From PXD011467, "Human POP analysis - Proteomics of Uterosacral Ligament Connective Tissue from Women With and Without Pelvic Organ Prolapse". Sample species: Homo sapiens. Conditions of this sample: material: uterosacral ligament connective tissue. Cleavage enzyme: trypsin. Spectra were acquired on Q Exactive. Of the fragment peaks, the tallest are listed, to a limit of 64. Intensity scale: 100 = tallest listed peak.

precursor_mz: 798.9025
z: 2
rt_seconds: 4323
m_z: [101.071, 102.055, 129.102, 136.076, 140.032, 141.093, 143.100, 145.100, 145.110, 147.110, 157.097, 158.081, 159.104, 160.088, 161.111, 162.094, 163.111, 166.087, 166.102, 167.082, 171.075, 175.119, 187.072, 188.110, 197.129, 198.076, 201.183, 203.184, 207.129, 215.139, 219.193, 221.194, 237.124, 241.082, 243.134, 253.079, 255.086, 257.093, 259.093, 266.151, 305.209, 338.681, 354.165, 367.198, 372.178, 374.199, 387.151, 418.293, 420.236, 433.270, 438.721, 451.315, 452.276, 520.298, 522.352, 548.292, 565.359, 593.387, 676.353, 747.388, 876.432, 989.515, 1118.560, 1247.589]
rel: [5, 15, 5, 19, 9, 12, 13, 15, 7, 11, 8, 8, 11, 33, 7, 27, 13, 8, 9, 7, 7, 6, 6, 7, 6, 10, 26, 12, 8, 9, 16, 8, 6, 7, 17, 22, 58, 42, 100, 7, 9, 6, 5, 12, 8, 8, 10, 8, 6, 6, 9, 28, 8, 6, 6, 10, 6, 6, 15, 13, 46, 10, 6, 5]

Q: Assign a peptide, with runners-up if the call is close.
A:
* [iTRAQ8plex]-GADQAELEEIAF (confidence 99%)

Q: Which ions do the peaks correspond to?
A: 101.071: Imm-Q; 102.055: Imm-E; 166.087: y1; 237.124: y2; 305.209: whole tag; 433.270: b2; 520.298: a3; 548.292: b3; 676.353: b4; 747.388: b5; 876.432: b6; 989.515: b7; 1118.560: b8; 1247.589: b9

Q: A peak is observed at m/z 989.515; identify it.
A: m/z 989.515 is assigned as b7, that is, the first 7 residues (GADQAEL), charge 1+.

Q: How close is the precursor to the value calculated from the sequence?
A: m/z calculated: 798.9066. Resulting error: -5.1 ppm.